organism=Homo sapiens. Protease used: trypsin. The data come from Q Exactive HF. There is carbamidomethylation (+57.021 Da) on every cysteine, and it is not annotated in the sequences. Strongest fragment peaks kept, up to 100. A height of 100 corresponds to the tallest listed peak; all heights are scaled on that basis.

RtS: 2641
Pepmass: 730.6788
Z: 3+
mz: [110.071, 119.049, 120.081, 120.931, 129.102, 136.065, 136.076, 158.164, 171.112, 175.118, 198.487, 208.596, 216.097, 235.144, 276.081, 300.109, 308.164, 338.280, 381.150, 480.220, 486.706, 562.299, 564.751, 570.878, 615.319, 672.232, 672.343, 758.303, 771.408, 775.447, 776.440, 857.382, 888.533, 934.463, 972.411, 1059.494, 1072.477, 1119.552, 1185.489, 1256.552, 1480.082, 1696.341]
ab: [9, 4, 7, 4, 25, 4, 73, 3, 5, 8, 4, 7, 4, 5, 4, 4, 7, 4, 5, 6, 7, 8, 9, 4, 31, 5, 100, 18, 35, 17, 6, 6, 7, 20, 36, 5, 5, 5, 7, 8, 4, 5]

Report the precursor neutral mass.
2189.015 Da, where the mass equals 3 times (m/z − 1.00728).

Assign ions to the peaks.
y1 +R 175.12; y5 615.32; y5++ 308.16; y6 +G 672.34; y7 +V 771.41; y8 +Y 934.46; y11 +GGA 1119.55; b3 +NEH 381.15; b4 +V 480.22; b6 +DY 758.30; b7 +V 857.38; b8 +D 972.41; b8++ 486.71; b10++ +VG 564.75; b12 +GA 1256.55; a2 216.10; Imm-H 110.07; Imm-Y 136.08

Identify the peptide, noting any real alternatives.
NEHVDYVDVGGAYVGPTQNR (99%)

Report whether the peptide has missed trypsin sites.
Count: 0.

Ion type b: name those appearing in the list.
b3, b4, b6, b7, b8, b10 and b12.